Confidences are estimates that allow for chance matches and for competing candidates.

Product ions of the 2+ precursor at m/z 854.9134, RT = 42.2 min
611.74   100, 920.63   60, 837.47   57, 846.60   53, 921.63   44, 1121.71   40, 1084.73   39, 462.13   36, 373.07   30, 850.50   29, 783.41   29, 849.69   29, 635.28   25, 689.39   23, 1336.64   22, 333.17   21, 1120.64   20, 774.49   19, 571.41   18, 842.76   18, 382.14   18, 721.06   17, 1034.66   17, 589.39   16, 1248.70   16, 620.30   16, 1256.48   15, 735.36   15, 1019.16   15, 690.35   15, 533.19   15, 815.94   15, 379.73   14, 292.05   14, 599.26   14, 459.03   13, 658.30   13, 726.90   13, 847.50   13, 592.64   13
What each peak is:
333.17 → y3
462.13 → y4
689.39 → y6
920.63 → y8
1120.64 → y10
611.74 → y11++
1336.64 → y12
373.07 → b4
589.39 → b6
571.41 → b6-H2O
658.30 → b7-H2O
921.63 → y8 isotope
Best hit: GSLDDTSIAC[+57.0215]KVETGR
ID confidence: secure
Runners-up: none close
Mods: carbamidomethylation on C10
Explained intensity: 40%
Neutral mass: 1707.812 Da
Order not fixed by the main ion series: G1-D4, S7-I8, A9-C10, K11-V12, T14-R16

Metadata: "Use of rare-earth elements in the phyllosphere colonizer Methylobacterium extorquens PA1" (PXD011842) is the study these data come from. The analysed material came from Methylorubrum extorquens PA1. Sample details: strain: PA1; material: bacterial cells; setting: in planta (Arabidopsis thaliana phyllosphere). Protease for the digest: trypsin. Instrument and fragmentation method: Orbitrap Fusion, HCD. Fragment masses are of low resolution, good to about 0.5 m/z.